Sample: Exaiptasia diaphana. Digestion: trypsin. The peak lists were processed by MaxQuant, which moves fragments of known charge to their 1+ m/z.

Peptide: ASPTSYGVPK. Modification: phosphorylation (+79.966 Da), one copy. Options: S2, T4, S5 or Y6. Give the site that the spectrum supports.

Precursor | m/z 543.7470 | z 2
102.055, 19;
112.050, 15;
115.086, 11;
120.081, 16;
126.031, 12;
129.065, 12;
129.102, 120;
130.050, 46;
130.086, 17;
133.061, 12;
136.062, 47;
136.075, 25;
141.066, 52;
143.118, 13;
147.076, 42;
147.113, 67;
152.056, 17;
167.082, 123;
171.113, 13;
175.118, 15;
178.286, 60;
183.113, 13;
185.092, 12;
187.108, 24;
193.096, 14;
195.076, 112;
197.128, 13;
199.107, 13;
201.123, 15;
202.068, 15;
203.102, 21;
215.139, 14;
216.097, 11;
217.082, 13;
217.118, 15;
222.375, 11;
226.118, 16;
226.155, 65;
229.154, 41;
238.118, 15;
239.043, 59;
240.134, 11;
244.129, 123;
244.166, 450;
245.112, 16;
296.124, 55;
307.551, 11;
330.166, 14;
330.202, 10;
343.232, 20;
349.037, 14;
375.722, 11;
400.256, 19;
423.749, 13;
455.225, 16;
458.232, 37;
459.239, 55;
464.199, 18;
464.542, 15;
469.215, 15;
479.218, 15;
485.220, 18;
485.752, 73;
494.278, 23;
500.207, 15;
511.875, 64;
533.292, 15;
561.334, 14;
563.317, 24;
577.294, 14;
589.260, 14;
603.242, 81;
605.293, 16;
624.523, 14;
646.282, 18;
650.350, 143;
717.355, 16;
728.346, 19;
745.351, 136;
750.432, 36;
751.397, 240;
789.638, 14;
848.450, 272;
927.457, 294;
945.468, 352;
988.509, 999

ion(s): b2 at 239.043, y7 at 751.397 and y8 at 848.450 | fits: S2 | does not fit: T4. y6 at 650.350, y7 at 751.397 and y8 at 848.450 will fit S2 but will not fit S5. A fit to y6 at 650.350, y7 at 751.397 and y8 at 848.450 is obtained with S2 and not with Y6. The residue carrying it is S2: AS[Phospho]PTSYGVPK.

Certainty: almost certain, 99%
Annotation:
mz,ion
147.113,y1
244.166,y2
343.232,y3
400.256,y4
563.317,y5
650.350,y6
751.397,y7
848.450,y8
239.043,b2
129.102,y1-H2O
130.086,y1-NH3
226.155,y2-H2O
459.239,y9-H3PO4²⁺
141.066,b2-H3PO4
238.118,b3-H3PO4
589.260,b6-H3PO4
646.282,b7-H3PO4
745.351,b8-H3PO4
605.293,int PTSYGV
136.075,imm Y